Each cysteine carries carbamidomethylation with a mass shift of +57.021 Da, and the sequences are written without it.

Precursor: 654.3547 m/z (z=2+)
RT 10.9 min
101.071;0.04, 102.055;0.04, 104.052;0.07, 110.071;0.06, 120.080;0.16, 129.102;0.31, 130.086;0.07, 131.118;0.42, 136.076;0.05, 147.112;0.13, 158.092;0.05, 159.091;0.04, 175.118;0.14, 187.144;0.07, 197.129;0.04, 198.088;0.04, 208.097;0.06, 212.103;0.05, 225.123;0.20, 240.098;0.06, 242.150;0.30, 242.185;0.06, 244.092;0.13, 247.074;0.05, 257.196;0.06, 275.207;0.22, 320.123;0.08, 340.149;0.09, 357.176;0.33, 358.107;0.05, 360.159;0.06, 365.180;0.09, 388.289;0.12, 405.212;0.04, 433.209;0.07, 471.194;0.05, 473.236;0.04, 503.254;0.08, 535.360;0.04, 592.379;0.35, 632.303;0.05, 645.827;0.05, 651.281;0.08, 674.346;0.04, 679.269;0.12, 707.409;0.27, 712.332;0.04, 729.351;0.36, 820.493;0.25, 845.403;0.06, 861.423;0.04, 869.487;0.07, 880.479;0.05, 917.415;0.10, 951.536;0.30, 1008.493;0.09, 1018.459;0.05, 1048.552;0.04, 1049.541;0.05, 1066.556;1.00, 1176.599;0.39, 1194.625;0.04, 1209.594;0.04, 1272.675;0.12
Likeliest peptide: LQDMLDGFIKK
Probability correct: 99%
Chemical formula: C59H98N14O17S
Error: -0.5 ppm
Matched intensity: 66%
Bonds covered: 10 of 10
Observed mass: 1306.695 Da
Order not shown by the fragments: none
Peak identities:
101.071;0.04 Q immonium, 102.055;0.04 ?, 104.052;0.07 M immonium, 110.071;0.06 ?, 120.080;0.16 F immonium, 129.102;0.31 y1-H2O, 130.086;0.07 y1-NH3, 131.118;0.42 ?, 136.076;0.05 ?, 147.112;0.13 y1, 158.092;0.05 ?, 159.091;0.04 ?, 175.118;0.14 ?, 187.144;0.07 ?, 197.129;0.04 ?, 198.088;0.04 ?, 208.097;0.06 ?, 212.103;0.05 ?, 225.123;0.20 b2-NH3, 240.098;0.06 ?, 242.150;0.30 b2, 242.185;0.06 int(IK), 244.092;0.13 int(QD), 247.074;0.05 int(DM), 257.196;0.06 y2-H2O, 275.207;0.22 y2, 320.123;0.08 int(DGF), 340.149;0.09 b3-NH3, 357.176;0.33 b3, 358.107;0.05 ?, 360.159;0.06 int(DML), 365.180;0.09 ?, 388.289;0.12 y3, 405.212;0.04 ?, 433.209;0.07 int(LDGF), 471.194;0.05 b4-NH3, 473.236;0.04 ?, 503.254;0.08 ?, 535.360;0.04 y4, 592.379;0.35 y5, 632.303;0.05 ?, 645.827;0.05 ?, 651.281;0.08 ?, 674.346;0.04 ?, 679.269;0.12 ?, 707.409;0.27 y6, 712.332;0.04 ?, 729.351;0.36 ?, 820.493;0.25 y7, 845.403;0.06 ?, 861.423;0.04 ?, 869.487;0.07 ?, 880.479;0.05 ?, 917.415;0.10 ?, 951.536;0.30 y8, 1008.493;0.09 ?, 1018.459;0.05 ?, 1048.552;0.04 y9-H2O, 1049.541;0.05 y9-NH3, 1066.556;1.00 y9, 1176.599;0.39 y10-H2O, 1194.625;0.04 y10, 1209.594;0.04 ?, 1272.675;0.12 ?

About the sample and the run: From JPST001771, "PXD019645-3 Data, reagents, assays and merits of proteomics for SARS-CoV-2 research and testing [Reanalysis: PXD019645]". The sample: material: cells. Protease used: trypsin. Acquisition was done on Orbitrap Fusion Lumos.